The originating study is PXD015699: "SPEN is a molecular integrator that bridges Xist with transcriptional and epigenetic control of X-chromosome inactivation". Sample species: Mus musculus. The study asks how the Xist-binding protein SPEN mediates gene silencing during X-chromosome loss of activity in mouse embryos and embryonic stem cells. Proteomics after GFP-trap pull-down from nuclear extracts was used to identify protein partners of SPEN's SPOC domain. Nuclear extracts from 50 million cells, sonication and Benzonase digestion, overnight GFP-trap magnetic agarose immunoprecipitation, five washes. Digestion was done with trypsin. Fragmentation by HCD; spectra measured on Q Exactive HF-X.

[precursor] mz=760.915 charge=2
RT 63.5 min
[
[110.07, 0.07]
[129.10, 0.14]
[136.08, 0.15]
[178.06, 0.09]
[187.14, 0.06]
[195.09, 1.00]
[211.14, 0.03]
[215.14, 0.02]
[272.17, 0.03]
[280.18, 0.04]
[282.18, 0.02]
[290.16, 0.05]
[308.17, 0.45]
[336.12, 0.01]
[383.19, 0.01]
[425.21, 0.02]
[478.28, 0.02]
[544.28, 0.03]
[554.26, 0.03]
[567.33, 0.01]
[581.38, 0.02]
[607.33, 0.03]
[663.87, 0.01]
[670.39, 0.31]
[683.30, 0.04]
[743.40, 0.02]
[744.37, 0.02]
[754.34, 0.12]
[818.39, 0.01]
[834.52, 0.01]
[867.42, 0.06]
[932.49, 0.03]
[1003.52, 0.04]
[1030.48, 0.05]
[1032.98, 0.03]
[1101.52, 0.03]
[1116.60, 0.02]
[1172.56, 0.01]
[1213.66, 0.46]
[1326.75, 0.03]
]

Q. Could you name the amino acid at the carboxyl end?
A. Residue: arginine (R).

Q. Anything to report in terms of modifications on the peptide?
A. No reportable modification.

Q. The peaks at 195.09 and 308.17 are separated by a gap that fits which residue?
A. gap=113.08; residue=leucine or isoleucine (L/I); residue mass=113.08

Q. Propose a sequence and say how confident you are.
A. GHIPLAFDPTSIPR 0.99

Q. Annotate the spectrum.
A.
110.07: H immonium
195.09: b_2
211.14: internal IP
272.17: y_2
280.18: a_3
282.18: internal PLA
290.16: b_3-H2O
308.17: b_3
544.28: internal PLAFD
607.33: y_11 2+
663.87: y_12 2+
670.39: y_6
932.49: y_8
1003.52: y_9
1116.60: y_10
1213.66: y_11
1326.75: y_12
Apparently also in the isolation window: IIKPTLTQESAAYIAEEYSR, charge 3, m/z 761.73; its peaks: y_3 425.21, y_4 554.26, y_5 683.30, y_6 754.34, y_7 867.42, y_8 1030.48, y_9 1101.52, y_10 1172.56